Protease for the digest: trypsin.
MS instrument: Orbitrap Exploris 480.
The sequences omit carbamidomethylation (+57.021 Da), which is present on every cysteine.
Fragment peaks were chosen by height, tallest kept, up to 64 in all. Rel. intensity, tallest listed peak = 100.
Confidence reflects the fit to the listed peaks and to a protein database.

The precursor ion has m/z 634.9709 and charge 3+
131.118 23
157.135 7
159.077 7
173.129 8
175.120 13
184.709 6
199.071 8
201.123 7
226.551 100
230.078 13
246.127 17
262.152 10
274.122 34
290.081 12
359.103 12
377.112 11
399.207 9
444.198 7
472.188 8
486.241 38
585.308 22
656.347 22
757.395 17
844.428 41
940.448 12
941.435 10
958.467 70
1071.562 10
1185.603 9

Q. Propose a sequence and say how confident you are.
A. ICESIDNINSTAVSHSR
ID confidence: 99%

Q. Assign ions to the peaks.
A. 173.129 is internal SI-CO, 175.120 is y1, 201.123 is internal SI, 230.078 is internal DN, 246.127 is a2, 262.152 is y2, 274.122 is b2, 290.081 is internal CE, 359.103 is internal CES-H2O, 377.112 is internal CES, 399.207 is y3, 472.188 is b4-H2O, 486.241 is y4, 585.308 is y5, 656.347 is y6, 757.395 is y7, 844.428 is y8, 940.448 is y9-H2O, 941.435 is y9-NH3, 958.467 is y9, 1071.562 is y10, 1185.603 is y11

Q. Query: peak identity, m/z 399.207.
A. m/z: 399.207 | Ion: y3 | Description: the last 3 residues (HSR), charge 1+

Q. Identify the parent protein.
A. ATP-dependent 6-phosphofructokinase (DAEQUDRAFT_722099, A0A165T6N5, Daedalea quercina), residues 213 to 229 (shared; other genes: 1).

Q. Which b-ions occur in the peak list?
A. b2.

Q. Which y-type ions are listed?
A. y1, y2, y3, y4, y5, y6, y7, y8, y9, y10 and y11.